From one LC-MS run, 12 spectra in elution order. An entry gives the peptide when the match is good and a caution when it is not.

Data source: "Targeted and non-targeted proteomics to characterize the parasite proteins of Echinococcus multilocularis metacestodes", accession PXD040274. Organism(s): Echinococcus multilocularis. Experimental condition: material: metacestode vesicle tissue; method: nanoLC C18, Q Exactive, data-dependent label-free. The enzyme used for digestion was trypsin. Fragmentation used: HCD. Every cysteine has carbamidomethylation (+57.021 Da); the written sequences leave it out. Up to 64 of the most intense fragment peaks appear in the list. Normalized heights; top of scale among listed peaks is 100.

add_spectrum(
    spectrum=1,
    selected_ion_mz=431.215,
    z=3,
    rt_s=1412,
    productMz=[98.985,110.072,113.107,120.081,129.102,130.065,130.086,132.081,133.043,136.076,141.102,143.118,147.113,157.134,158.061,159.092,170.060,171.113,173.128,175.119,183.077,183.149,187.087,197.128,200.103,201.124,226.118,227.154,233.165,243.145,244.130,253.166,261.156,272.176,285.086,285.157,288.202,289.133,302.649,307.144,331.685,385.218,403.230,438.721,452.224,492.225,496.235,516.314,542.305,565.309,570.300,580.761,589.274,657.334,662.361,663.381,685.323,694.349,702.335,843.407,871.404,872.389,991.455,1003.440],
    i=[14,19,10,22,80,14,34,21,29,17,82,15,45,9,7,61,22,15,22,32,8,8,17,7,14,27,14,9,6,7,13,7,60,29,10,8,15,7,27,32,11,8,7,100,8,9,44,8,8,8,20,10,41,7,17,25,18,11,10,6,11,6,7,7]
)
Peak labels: 147.11 (y1); 307.14 (y2); 492.23 (y4); 438.72 (y7(2+)); 991.46 (y8); 496.24 (y8(2+)); 589.27 (y9(2+)); 129.10 (y1-H2O); 130.09 (y1-NH3); 289.13 (y2-H2O); 580.76 (y9-NH3(2+)); 272.18 (a2); 385.22 (int DIR); 133.04 (Imm-C(cam)); 159.09 (Imm-W)
Likeliest peptide: LWDIRDGQCK as its M+1 isotope [99%]
Cleavages seen: 6 of 9
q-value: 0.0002
Taxon: Echinococcus multilocularis

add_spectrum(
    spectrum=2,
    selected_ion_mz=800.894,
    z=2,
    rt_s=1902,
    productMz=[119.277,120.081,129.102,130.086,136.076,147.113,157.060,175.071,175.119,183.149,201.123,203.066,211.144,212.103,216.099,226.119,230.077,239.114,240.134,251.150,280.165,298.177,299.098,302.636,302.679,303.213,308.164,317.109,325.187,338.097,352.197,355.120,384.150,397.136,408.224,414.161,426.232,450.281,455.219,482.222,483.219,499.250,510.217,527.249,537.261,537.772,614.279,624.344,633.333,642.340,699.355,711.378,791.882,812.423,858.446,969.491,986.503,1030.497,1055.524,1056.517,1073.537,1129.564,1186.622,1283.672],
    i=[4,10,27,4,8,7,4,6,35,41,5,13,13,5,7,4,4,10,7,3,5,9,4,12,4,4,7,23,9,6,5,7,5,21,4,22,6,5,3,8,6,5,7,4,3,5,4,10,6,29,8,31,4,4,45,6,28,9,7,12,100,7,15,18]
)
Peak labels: 175.12 (y1); 303.21 (y2); 450.28 (y3); 624.34 (y5); 711.38 (y6); 858.45 (y7); 986.50 (y8); 1073.54 (y9); 1186.62 (y10); 1283.67 (y11); 642.34 (y11(2+)); 699.36 (y12(2+)); 203.07 (b2); 317.11 (b3); 414.16 (b4); 527.25 (b5); 614.28 (b6); 1055.52 (y9-H2O); 1056.52 (y9-NH3); 633.33 (y11-H2O(2+)); 299.10 (b3-H2O); 397.14 (b4-NH3); 510.22 (b5-NH3); 175.07 (a2); 499.25 (a5); 791.88 (p-NH3(2+)); 183.15 (int PI-CO); 201.12 (int IS); 211.14 (int PI); 212.10 (int NP); 216.10 (int SQ); 230.08 (int DN); 280.17 (int PIS-H2O); 298.18 (int PIS); 325.19 (int NPI); 426.23 (int PISQ); 120.08 (Imm-F)
Likeliest peptide: SDNPISQFSSSFKR as its M+1 isotope [99%]
Cleavages seen: 11 of 13
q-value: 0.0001

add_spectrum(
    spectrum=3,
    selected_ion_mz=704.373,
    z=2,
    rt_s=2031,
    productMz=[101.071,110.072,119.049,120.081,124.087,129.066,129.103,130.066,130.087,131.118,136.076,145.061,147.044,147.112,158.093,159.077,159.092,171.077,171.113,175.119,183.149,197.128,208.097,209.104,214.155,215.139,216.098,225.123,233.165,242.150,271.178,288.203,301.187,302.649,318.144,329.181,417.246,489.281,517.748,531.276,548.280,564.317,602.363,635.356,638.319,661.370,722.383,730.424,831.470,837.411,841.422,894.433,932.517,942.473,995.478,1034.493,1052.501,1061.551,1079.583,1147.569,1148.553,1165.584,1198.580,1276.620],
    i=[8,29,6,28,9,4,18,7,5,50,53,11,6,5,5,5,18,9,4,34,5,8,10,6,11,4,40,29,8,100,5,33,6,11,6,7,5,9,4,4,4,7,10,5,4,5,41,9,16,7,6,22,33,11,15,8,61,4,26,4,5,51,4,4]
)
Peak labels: 175.12 (y1); 288.20 (y2); 417.25 (y3); 564.32 (y4); 635.36 (y5); 722.38 (y6); 837.41 (y7); 894.43 (y8); 995.48 (y9); 1052.50 (y10); 1165.58 (y11); 242.15 (b2); 158.09 (y1-NH3); 271.18 (y2-NH3); 1034.49 (y10-H2O); 517.75 (y10-H2O(2+)); 1147.57 (y11-H2O); 1148.55 (y11-NH3); 1276.62 (y12-NH3); 638.32 (y12-H2O(2+)); 225.12 (b2-NH3); 214.16 (a2); 159.08 (int GT); 171.11 (int IG); 216.10 (int GTG); 329.18 (int IGTG); 101.07 (Imm-Q); 120.08 (Imm-F)
Likeliest peptide: LQIGTGDSAFELR as its M+1 isotope [99%]
Cleavages seen: 11 of 12
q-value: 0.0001
Taxon: Echinococcus multilocularis

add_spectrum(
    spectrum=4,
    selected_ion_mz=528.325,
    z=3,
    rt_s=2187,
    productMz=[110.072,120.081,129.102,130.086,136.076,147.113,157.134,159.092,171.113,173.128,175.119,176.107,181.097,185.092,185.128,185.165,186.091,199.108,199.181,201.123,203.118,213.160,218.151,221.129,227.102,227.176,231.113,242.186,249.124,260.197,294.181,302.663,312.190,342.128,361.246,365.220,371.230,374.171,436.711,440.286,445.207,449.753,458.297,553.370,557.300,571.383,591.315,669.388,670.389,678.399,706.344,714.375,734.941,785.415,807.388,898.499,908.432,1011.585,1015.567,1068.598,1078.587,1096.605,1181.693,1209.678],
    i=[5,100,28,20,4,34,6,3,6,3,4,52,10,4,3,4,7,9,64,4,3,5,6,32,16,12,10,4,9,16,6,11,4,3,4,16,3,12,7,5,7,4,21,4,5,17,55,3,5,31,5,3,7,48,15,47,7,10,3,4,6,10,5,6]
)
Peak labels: 147.11 (y1); 260.20 (y2); 361.25 (y3); 458.30 (y4); 571.38 (y5); 1015.57 (y9); 678.40 (y12(2+)); 734.94 (y13(2+)); 227.18 (b2); 1011.59 (b9); 129.10 (y1-H2O); 130.09 (y1-NH3); 242.19 (y2-H2O); 440.29 (y4-H2O); 553.37 (y5-H2O); 669.39 (y6-NH3); 199.18 (a2); 294.18 (int LPT-H2O); 312.19 (int LPT); 670.39 (y6-NH3+i)
Likeliest peptide: IIAIRSEIDLPTLK as its M+1 isotope [65%]; IIAIRSEDILPTLK as its M+1 isotope [35%]

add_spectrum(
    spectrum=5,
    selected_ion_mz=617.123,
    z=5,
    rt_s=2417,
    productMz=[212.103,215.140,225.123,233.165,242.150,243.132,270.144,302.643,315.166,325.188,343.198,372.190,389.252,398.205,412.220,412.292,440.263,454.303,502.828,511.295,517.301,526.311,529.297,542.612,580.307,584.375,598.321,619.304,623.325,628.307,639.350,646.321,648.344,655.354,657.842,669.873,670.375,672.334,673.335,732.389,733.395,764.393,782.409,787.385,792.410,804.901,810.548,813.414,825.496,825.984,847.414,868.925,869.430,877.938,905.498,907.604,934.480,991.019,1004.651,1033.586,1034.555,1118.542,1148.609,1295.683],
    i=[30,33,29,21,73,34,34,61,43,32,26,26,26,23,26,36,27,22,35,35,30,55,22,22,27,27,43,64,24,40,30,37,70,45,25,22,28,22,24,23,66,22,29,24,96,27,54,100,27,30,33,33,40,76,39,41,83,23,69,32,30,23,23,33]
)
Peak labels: 389.25 (y3); 526.31 (y4); 655.35 (y5); 792.41 (y6); 905.50 (y7); 1033.59 (y8); 517.30 (y8(2+)); 1148.61 (y9); 1295.68 (y10); 648.34 (y10(2+)); 733.40 (y12(2+)); 813.41 (y13(2+)); 542.61 (y13(3+)); 877.94 (y14(2+)); 934.48 (y15(2+)); 623.33 (y15(3+)); 991.02 (y16(2+)); 1034.56 (y17(2+)); 242.15 (b2); 343.20 (b3); 529.30 (b5); 639.35 (y10-H2O(2+)); 804.90 (y13-NH3(2+)); 868.93 (y14-H2O(2+)); 869.43 (y14-NH3(2+)); 225.12 (b2-NH3); 325.19 (b3-H2O); 412.22 (b4-H2O); 511.30 (b5-H2O); 598.32 (b6-H2O); 782.41 (b8-H2O); 215.14 (int TL); 243.13 (int LE); 315.17 (int NSL); 398.21 (int PSVN)
Likeliest peptide: LQTSVSPSVNSLLECGIFDKIHEHTLR as its M+1 isotope [95%]
Cleavages seen: 17 of 26
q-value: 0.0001
Taxon: Echinococcus multilocularis

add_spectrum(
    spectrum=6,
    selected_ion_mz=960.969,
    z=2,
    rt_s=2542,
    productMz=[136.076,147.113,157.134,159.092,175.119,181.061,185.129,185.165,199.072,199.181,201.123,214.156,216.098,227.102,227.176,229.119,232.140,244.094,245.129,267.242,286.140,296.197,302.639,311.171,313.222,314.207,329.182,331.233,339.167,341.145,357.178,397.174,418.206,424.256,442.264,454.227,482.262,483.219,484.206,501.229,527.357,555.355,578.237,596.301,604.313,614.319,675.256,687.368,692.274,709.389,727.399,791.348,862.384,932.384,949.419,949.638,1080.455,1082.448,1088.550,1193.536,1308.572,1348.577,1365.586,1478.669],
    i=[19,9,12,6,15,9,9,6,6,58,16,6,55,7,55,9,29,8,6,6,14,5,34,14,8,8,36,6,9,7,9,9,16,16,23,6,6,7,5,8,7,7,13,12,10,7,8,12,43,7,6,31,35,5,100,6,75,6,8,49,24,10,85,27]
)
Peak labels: 175.12 (y1); 232.14 (y2); 418.21 (y4); 578.24 (y5); 692.27 (y6); 791.35 (y7); 862.38 (y8); 949.42 (y9); 1080.46 (y10); 1193.54 (y11); 1308.57 (y12); 1365.59 (y13); 1478.67 (y14); 227.18 (b2); 314.21 (b3); 442.26 (b4); 555.36 (b5); 727.40 (b7); 675.26 (y6-NH3); 932.38 (y9-NH3); 1348.58 (y13-NH3); 296.20 (b3-H2O); 424.26 (b4-H2O); 709.39 (b7-H2O); 199.18 (a2); 527.36 (a5); 201.12 (int LS); 216.10 (int SQ); 229.12 (int DL); 244.09 (int GEG); 245.13 (int LM); 286.14 (int LGD); 311.17 (int LSQ-H2O); 329.18 (int LSQ)
Likeliest peptide: LLSQLGDLMSAVNCGEGR as its M+1 isotope [99%]
Cleavages seen: 15 of 17
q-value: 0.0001
Taxon: Echinococcus multilocularis

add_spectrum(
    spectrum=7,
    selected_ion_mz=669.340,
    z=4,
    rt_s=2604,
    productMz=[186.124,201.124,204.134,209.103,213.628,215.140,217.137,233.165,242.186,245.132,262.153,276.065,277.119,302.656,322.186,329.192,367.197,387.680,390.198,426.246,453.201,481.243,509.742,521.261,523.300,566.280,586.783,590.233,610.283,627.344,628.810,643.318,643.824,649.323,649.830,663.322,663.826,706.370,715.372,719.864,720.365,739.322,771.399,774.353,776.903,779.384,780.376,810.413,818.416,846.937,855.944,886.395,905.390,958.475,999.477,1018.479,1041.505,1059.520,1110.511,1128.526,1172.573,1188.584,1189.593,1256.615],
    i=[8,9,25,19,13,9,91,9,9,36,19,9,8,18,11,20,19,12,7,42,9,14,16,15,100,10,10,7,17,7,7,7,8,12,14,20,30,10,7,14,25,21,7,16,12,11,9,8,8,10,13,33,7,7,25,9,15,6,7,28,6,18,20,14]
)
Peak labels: 204.13 (y2); 367.20 (y3); 481.24 (y4); 610.28 (y5); 739.32 (y6); 886.40 (y7); 999.48 (y8); 1128.53 (y9); 1256.62 (y10); 628.81 (y10(2+)); 771.40 (y13(2+)); 245.13 (b2); 1018.48 (b9); 509.74 (b9(2+)); 566.28 (b10(2+)); 186.12 (y2-H2O); 1110.51 (y9-H2O); 643.32 (b12-H2O(2+)); 217.14 (a2); 322.19 (int LAH); 643.82 (b12-H2O(2+)+i)
Likeliest peptide: IMLAHAEHDLATLKELFEENYGK as its M+2 isotope [99%]
Cleavages seen: 12 of 22
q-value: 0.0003
Taxon: Echinococcus multilocularis

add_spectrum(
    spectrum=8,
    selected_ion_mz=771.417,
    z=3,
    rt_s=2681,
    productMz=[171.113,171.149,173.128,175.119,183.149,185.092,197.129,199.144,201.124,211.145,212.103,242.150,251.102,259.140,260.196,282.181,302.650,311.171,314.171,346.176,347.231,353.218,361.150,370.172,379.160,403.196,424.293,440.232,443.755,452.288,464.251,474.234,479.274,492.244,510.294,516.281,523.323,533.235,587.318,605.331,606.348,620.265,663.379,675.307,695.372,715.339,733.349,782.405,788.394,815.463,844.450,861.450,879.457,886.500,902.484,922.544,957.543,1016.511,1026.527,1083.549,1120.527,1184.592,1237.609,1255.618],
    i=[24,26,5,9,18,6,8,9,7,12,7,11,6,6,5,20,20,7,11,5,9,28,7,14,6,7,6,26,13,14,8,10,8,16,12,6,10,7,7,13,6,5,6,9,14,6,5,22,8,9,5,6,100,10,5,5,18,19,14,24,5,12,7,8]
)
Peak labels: 260.20 (y2); 347.23 (y3); 510.29 (y4); 695.37 (y6); 782.41 (y7); 879.46 (y8); 440.23 (y8(2+)); 1026.53 (y9); 1083.55 (y10); 1184.59 (y11); 1255.62 (y12); 171.11 (b2); 242.15 (b3); 492.24 (b5); 605.33 (b6); 815.46 (b8); 886.50 (b9); 957.54 (b10); 861.45 (y8-H2O); 1237.61 (y12-H2O); 311.17 (b4-H2O); 474.23 (b5-H2O); 587.32 (b6-H2O); 464.25 (a5); 173.13 (int SL-CO); 183.15 (int IP-CO); 185.09 (int PS); 201.12 (int SL); 211.15 (int IP); 251.10 (int SY); 282.18 (int PIA); 353.22 (int PIAA); 361.15 (int QYS-H2O); 370.17 (int PSGQ); 379.16 (int QYS); 403.20 (int TGFP); 452.29 (int PIAAV); 523.32 (int PIAAVA); 533.24 (int PSGQY); 620.27 (int PSGQYS)
Likeliest peptide: IGASYIPIAAVATGFPSGQYSLK as its M+1 isotope [99%]
Cleavages seen: 17 of 22
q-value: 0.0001
Taxon: Echinococcus multilocularis

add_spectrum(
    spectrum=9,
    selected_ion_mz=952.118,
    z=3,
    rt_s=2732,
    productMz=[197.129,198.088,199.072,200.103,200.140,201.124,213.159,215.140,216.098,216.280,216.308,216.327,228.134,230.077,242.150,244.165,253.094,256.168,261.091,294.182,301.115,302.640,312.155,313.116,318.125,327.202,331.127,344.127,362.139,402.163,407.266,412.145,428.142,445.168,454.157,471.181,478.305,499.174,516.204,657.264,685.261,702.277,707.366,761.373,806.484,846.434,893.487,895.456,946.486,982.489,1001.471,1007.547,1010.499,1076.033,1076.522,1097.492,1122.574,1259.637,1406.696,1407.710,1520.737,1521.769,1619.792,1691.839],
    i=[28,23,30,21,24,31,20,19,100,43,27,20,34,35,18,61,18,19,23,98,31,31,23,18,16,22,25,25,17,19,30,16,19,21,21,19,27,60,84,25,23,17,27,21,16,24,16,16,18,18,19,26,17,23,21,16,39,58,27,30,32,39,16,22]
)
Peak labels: 294.18 (y2); 407.27 (y3); 478.31 (y4); 806.48 (y8); 1007.55 (y10); 1122.57 (y11); 1259.64 (y12); 1406.70 (y13); 1520.74 (y14); 1619.79 (y15); 895.46 (y17(2+)); 1010.50 (y19(2+)); 1076.03 (y20(2+)); 216.10 (b2); 331.13 (b3); 445.17 (b4); 516.20 (b5); 702.28 (b6); 198.09 (b2-H2O); 199.07 (b2-NH3); 313.12 (b3-H2O); 428.14 (b4-NH3); 499.17 (b5-NH3); 685.26 (b6-NH3); 201.12 (int TV); 230.08 (int DN); 242.15 (int GLA); 253.09 (int HD); 261.09 (int ME); 301.12 (int DNA); 318.13 (int WM); 344.13 (int MET-H2O); 362.14 (int MET); 402.16 (int TDNA); 1407.71 (y13+i)
Likeliest peptide: NTDNAWMETVAVNFHDNSGTGLALFK as its M+2 isotope [95%]
Cleavages seen: 17 of 25
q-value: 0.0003
Taxon: Echinococcus multilocularis

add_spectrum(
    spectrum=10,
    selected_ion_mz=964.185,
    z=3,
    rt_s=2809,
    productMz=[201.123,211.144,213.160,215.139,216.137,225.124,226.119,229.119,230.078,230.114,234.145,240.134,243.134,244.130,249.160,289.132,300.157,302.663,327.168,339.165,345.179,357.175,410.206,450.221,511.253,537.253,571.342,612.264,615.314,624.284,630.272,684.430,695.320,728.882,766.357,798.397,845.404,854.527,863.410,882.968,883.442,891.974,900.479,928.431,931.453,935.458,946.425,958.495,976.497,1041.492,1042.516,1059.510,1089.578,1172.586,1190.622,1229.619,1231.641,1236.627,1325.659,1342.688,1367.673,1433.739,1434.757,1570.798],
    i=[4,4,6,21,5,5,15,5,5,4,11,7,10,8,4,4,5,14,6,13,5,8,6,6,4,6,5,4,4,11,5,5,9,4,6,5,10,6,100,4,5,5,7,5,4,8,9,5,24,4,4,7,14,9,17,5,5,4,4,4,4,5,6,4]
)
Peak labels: 234.15 (y2); 450.22 (y4); 537.25 (y5); 624.28 (y6); 695.32 (y7); 766.36 (y8); 863.41 (y9); 976.50 (y10); 1089.58 (y11); 1190.62 (y12); 1433.74 (y14); 243.13 (b2); 357.18 (b3); 946.43 (b8); 1059.51 (b9); 1172.59 (b10); 1229.62 (b11); 615.31 (b11(2+)); 1342.69 (b12); 1570.80 (b14); 900.48 (b16(2+)); 216.14 (y2-H2O); 345.18 (y3-H2O); 845.40 (y9-H2O); 958.50 (y10-H2O); 225.12 (b2-H2O); 339.17 (b3-H2O); 410.21 (b4-H2O); 511.25 (b5-H2O); 928.43 (b8-H2O); 1041.49 (b9-H2O); 1325.66 (b12-NH3); 891.97 (b16-NH3(2+)); 215.14 (a2); 201.12 (int LD-CO); 211.14 (int LP); 229.12 (int LD); 230.11 (int AAS); 240.13 (int PAA); 244.13 (int DK); 289.13 (int CK); 327.17 (int PAAS)
Likeliest peptide: ELNATCKEILGLLDKTLLPAASSSESK as its M+2 isotope [99%]
Cleavages seen: 19 of 26
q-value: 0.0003
Taxon: Echinococcus multilocularis

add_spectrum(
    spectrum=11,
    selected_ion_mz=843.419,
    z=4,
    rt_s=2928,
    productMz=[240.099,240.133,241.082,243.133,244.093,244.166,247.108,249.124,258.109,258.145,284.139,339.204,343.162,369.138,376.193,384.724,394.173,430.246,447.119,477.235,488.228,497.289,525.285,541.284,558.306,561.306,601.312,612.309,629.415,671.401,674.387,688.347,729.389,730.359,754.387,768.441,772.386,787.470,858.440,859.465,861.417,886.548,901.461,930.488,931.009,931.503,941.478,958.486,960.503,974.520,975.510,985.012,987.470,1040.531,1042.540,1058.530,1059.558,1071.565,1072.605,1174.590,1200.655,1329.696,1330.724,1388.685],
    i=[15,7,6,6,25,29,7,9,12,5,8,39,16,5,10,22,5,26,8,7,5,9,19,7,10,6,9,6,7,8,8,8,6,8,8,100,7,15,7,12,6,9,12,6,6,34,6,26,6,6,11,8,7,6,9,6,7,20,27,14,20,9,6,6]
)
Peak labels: 244.17 (y2); 430.25 (y3); 558.31 (y4); 768.44 (y6); 384.72 (y6(2+)); 931.50 (y7); 1059.56 (y8); 1174.59 (y9); 1388.69 (y11); 343.16 (b4); 754.39 (b7); 901.46 (b8); 958.49 (b9); 1071.57 (b10); 861.42 (b15(2+)); 541.28 (y4-NH3); 1042.54 (y8-NH3); 930.49 (a9); 240.10 (int EQ-H2O); 240.13 (int EK-H2O); 243.13 (int IE); 244.09 (int DQ); 249.12 (int TF); 258.11 (int EQ); 258.15 (int EK); 284.14 (int PW); 339.20 (int PLQ); 477.24 (int TFLD); 488.23 (int PWFG); 525.29 (int PLQW); 601.31 (int PWFGI); 730.36 (int PWFGIE)
Likeliest peptide: AAAEKPWFGIEQEYTFLDVDQYPLQWPK as its M+1 isotope [99%]
Cleavages seen: 14 of 27
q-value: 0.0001
Taxon: Echinococcus multilocularis

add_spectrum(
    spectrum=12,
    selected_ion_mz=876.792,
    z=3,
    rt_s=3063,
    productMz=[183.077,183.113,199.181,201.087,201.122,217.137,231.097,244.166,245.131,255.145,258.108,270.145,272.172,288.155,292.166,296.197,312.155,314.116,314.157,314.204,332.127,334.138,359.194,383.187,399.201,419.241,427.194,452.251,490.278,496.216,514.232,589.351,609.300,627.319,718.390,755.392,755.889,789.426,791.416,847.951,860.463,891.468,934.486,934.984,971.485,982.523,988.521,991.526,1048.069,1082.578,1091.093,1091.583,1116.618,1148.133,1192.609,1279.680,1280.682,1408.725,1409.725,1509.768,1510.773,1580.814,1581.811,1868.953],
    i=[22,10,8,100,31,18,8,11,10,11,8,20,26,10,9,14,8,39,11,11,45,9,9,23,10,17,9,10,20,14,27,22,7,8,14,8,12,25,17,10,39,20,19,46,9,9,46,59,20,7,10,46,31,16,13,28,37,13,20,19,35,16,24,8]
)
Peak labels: 272.17 (y2); 419.24 (y3); 490.28 (y4); 589.35 (y5); 718.39 (y6); 789.43 (y7); 860.46 (y8); 988.52 (y9); 1279.68 (y11); 1408.73 (y12); 755.39 (y13(2+)); 1580.81 (y14); 934.49 (y17(2+)); 1091.09 (y20(2+)); 201.09 (b2); 332.13 (b3); 1509.77 (b14); 255.15 (y2-NH3); 971.49 (y9-NH3); 982.52 (y18-NH3(2+)); 1082.58 (y20-NH3(2+)); 183.08 (b2-H2O); 314.12 (b3-H2O); 514.23 (b5-H2O); 627.32 (b6-H2O); 183.11 (int LS-H2O); 201.12 (int LS); 217.14 (int ML-CO); 231.10 (int TE); 245.13 (int ML); 270.15 (int ISS-H2O); 288.16 (int ISS); 292.17 (int YK); 359.19 (int SSLA); 755.89 (y13(2+)+i); 934.98 (y17(2+)+i); 1280.68 (y11+i); 1409.73 (y12+i); 1510.77 (b14+i); 1581.81 (y14+i)
Likeliest peptide: EAMLSIISSLATEYKQAAEVAFPR as its M+3 isotope [95%]
Cleavages seen: 17 of 23
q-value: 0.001
Taxon: Echinococcus multilocularis